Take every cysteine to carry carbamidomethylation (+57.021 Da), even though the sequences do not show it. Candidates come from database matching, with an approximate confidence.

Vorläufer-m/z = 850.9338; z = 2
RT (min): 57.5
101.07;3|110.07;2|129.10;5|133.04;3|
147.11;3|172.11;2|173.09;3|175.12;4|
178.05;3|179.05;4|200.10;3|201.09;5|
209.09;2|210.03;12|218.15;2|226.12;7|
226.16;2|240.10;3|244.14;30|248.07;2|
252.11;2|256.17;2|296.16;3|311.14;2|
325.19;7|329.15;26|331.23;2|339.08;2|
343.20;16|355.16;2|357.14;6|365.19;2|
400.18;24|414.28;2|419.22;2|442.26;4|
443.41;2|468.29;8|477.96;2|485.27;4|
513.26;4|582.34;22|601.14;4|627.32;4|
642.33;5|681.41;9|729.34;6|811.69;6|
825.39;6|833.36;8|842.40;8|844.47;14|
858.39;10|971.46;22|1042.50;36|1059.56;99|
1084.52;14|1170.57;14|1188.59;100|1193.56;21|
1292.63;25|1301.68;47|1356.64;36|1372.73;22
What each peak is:
147.11 y1
218.15 y2
331.23 y3
468.29 y4
582.34 y5
681.41 y6
844.47 y7
1059.56 y9
1188.59 y10
1301.68 y11
1372.73 y12
201.09 b2
329.15 b3
400.18 b4
513.26 b5
729.34 b7
129.10 y1-H2O
642.33 y11-H2O(2+)
311.14 b3-H2O
173.09 a2
172.11 internal QA-CO
200.10 internal QA
252.11 internal NH
365.19 internal NHL
101.07 Imm-Q
110.07 Imm-H
First choice: AEQALESQYVNHLAK (confident, 99%)
Modifications: none
Formula: C74H117N21O25
Theoretical neutral mass: 1699.8529 Da
Cleavages seen: 13 of 14
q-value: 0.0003
Organism: Chlamydomonas reinhardtii
Residues the ladder does not order: A1-E2

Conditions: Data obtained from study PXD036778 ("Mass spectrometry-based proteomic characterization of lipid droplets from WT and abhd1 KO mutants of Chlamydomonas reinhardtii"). The biological material was derived from Chlamydomonas reinhardtii. Sample conditions: material: isolated lipid droplets; treatment: nitrogen starvation; genotype: abhd1-1 knockout. Enzyme used for proteolysis: trypsin. Tandem mass spectra were obtained on Q Exactive HF.